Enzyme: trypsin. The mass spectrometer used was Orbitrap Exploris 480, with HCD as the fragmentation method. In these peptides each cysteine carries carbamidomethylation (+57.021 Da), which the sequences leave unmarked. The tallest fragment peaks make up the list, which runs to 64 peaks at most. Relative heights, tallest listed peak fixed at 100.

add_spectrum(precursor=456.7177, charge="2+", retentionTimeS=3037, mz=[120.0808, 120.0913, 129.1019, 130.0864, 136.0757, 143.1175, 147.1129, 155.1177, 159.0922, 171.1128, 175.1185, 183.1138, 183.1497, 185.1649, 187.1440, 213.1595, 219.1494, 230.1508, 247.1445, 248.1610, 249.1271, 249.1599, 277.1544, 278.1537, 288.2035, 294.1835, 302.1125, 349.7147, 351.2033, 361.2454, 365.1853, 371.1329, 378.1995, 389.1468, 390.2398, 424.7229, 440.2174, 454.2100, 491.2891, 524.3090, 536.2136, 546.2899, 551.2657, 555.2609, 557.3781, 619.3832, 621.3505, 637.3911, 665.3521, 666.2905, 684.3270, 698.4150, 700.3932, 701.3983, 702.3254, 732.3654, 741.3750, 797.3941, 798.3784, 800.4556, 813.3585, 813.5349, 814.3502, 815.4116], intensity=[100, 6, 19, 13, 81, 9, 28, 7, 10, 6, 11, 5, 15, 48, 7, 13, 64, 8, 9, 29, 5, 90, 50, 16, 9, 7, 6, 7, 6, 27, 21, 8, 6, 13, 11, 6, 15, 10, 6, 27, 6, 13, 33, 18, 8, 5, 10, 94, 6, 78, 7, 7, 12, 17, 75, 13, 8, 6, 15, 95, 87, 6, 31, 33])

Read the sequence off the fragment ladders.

In neutral form, the 2+ precursor at m/z 456.7177 has a mass of 911.421 Da.

y series read C-terminus first; origin at water plus a proton (19.018):
y1 147.1129: +128.0951 = K
y2 278.1537: +131.0408 = M
y3 365.1853: +87.0316 = S
y4 551.2657: +186.0804 = W
y5 666.2905: +115.0248 = D
y6 813.3585: +147.0680 = F
Spacing between the final y ion and MH+: 99.07 = V

The peptide comes out as VFDWSMK, calculated mass 911.421 Da.

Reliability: near certain, 99%
Assignments: y1 = 147.1129, y2 = 278.1537, y3 = 365.1853, y4 = 551.2657, y5 = 666.2905, y6 = 813.3585, b2 = 247.1445, y1-H2O = 129.1019, y1-NH3 = 130.0864, a2 = 219.1494, DWS-H2O internal = 371.1329, DWS internal = 389.1468, FDWS internal = 536.2136, immonium F = 120.0808, immonium W = 159.0922
Probably co-isolated: IYLYLTK, 2+, precursor 457.27. Ions: y2 = 248.1610, b2 = 277.1544, y3 = 361.2454, b3 = 390.2398, y4 = 524.3090, y5 = 637.3911, y6 = 800.4556